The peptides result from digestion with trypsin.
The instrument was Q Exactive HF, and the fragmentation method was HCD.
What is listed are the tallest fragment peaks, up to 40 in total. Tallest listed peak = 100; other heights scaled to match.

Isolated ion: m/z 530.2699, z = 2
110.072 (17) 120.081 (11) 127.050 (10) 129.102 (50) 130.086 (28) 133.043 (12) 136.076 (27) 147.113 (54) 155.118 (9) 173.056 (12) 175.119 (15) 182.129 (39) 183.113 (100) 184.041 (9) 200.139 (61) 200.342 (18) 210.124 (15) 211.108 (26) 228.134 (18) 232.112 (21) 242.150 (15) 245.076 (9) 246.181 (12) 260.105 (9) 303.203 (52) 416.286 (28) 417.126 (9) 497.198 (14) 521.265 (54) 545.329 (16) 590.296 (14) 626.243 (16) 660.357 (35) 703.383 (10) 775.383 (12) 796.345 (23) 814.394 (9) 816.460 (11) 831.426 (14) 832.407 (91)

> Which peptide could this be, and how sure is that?
QVGDDEIGVK (secure)

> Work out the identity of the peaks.
- y8, 832.41
- a2, 200.14
- parent-H2O(2+), 521.27
- y1, 147.11
- y3, 303.20
- y1-H2O, 129.10
- y6, 660.36
- y1-NH3, 130.09
- y4, 416.29
- b2-NH3, 211.11
- b8-H2O, 796.35
- b2, 228.13
- b6-H2O, 626.24
- y5, 545.33
- b2-H2O, 210.12
- b5-H2O, 497.20
- y2, 246.18
- internal GD, 173.06
- y7, 775.38
- internal DE, 245.08
- y8-H2O, 814.39
- internal GDDE, 417.13

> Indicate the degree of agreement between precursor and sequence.
Using the theoretical m/z of 530.2695, one obtains an error of +0.8 ppm.

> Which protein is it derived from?
Vitellogenin domain-containing protein (GEV33_012923, A0A8J6H863), residues 2759 to 2768; number of other genes with the same peptide: 1.

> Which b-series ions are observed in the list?
b2.